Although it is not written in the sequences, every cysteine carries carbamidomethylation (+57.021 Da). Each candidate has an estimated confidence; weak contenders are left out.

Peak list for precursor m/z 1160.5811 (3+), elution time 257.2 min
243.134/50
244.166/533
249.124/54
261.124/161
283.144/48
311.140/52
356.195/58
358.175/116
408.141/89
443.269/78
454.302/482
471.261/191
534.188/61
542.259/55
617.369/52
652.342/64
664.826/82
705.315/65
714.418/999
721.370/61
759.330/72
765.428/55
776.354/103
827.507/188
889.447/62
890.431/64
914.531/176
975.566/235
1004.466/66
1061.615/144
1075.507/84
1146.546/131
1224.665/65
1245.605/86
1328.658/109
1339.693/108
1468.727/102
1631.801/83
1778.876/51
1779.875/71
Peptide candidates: {"INQADYALDAAVTLLEFYEDYFSIPYPLPK": "99%"}
Mods: none
Precursor mass error: -0.3 ppm
Intensity explained: 86%
Organism: Homo sapiens
Neutral mass: 3478.721 Da
Residues the ladder does not order: I1-Q3, A4-D5, T13-E16, P27-L28, P29-K30
Fragment ions:
ion	m/z
y2	244.17
y4	454.30
y5	617.37
y6	714.42
y7	827.51
y8	914.53
y9	1061.62
y10	1224.67
y11	1339.69
y12	1468.73
y13	1631.80
y14	1778.88
b3	356.20
b5	542.26
b6	705.32
b7	776.35
b8	889.45
b9	1004.47
b10	1075.51
b11	1146.55
b12	1245.61
b7-NH3	759.33
b13-H2O	1328.66
internal LE	243.13
internal PY	261.12
internal FY-CO	283.14
internal FY	311.14
internal PYP	358.18
internal YED	408.14
internal IPYP	471.26
y14 isotope	1779.88

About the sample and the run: The sample material stems from Homo sapiens. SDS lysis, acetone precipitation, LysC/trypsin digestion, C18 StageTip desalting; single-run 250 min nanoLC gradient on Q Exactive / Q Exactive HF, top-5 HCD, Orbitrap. Experimental condition: material: high-grade serous ovarian tumour tissue; clinical group: high-grade serous ovarian cancer. The digesting enzyme was trypsin. The fragments were produced by HCD.